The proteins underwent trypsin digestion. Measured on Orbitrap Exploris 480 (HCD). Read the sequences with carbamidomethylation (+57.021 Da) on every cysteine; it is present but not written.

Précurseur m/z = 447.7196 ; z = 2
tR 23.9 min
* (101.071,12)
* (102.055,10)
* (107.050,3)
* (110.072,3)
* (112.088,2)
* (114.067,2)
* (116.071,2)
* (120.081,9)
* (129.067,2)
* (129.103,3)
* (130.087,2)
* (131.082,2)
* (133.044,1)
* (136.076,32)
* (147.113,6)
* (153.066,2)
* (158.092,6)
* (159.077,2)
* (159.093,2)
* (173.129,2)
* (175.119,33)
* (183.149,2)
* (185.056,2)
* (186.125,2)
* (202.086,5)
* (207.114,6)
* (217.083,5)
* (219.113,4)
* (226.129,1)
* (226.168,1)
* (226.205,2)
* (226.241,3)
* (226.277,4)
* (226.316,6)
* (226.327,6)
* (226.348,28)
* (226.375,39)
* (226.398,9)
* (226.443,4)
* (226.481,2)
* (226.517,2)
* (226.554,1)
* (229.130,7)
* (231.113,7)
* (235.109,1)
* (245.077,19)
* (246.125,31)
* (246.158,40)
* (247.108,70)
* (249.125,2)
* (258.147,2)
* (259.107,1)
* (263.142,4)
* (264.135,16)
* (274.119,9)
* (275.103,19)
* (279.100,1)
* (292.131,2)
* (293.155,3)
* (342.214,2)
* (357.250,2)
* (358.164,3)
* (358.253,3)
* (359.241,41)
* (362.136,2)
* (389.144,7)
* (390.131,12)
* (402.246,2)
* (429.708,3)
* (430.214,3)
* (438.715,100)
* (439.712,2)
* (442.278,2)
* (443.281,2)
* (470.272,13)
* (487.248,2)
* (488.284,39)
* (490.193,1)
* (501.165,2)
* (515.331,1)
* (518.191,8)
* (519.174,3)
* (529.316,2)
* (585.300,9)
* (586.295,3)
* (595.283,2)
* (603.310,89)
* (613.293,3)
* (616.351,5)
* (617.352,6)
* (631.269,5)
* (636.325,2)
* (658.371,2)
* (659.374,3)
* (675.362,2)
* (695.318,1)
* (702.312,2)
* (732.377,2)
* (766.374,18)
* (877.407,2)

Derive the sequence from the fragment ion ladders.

Neutral precursor mass: 893.425 Da, from m/z 447.7196 at charge 2+.

y ladder (C-terminus first), start = water + proton (19.018):
y1 175.119: +156.101 = R
y2 246.158: +71.039 = A
y3 359.241: +113.083 = L/I
y4 488.284: +129.043 = E
y5 603.310: +115.026 = D
y6 766.374: +163.064 = Y
Spacing between the final y ion and MH+: 128.06 = Q

Peptide matched to the spectrum: QYDELAR, computed mass 893.424 Da. The mass differences alone cannot distinguish L from I.

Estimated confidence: 0.99
Peak identities:
175.12,y1
246.16,y2
359.24,y3
488.28,y4
603.31,y5
766.37,y6
292.13,b2
158.09,y1-NH3
229.13,y2-NH3
342.21,y3-NH3
470.27,y4-H2O
585.30,y5-H2O
293.16,y5-H2O^2+
274.12,b2-H2O
275.10,b2-NH3
389.14,b3-H2O
390.13,b3-NH3
518.19,b4-H2O
519.17,b4-NH3
631.27,b5-H2O
702.31,b6-H2O
101.07,a1
264.14,a2
438.72,precursor-H2O^2+
217.08,internal DE-CO
245.08,internal DE
279.10,internal YD
358.16,internal DEL
102.06,Imm-E
112.09,Imm-R-NH3
136.08,Imm-Y